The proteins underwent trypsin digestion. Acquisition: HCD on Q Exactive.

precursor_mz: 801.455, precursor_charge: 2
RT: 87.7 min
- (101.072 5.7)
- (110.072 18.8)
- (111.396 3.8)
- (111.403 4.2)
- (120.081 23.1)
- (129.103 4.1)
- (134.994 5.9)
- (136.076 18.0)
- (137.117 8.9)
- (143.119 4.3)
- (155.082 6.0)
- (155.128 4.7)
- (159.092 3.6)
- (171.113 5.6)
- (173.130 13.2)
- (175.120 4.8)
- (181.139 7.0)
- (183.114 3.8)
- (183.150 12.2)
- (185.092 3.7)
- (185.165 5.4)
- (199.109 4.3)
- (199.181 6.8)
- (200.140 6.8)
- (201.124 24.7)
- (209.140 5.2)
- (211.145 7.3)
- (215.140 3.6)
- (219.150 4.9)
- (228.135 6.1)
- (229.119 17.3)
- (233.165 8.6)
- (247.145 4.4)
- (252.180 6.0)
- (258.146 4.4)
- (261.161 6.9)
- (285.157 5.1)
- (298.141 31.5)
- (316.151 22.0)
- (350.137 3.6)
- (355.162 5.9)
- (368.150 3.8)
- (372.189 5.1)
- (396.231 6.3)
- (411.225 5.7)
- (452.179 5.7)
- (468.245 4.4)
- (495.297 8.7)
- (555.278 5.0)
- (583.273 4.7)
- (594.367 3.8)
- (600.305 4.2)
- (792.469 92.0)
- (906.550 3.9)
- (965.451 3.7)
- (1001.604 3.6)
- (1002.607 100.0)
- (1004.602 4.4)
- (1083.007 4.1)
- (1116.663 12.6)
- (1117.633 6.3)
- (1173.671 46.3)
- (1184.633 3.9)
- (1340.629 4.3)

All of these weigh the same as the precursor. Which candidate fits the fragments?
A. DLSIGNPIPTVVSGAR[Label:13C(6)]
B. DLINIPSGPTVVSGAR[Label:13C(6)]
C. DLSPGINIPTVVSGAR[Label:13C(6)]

A, namely DLSIGNPIPTVVSGAR[Label:13C(6)]. Ion types: b and y; matched: 11 for A, 7 for B and 8 for C.

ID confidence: 99%
Ion assignments: 181.14 = y1, 252.18 = y2, 396.23 = y4, 495.30 = y5, 594.37 = y6, 792.47 = y8, 1002.61 = y10, 1173.67 = y12, 229.12 = b2, 316.15 = b3, 600.31 = b6, 298.14 = b3-H2O, 411.23 = b4-H2O, 468.25 = b5-H2O, 583.27 = b6-NH3, 201.12 = a2, 143.12 = internal IG-CO, 171.11 = internal IG, 183.15 = internal PI-CO, 199.11 = internal PT, 211.15 = internal PI, 258.15 = internal SIG, 285.16 = internal IGN, 372.19 = internal SIGN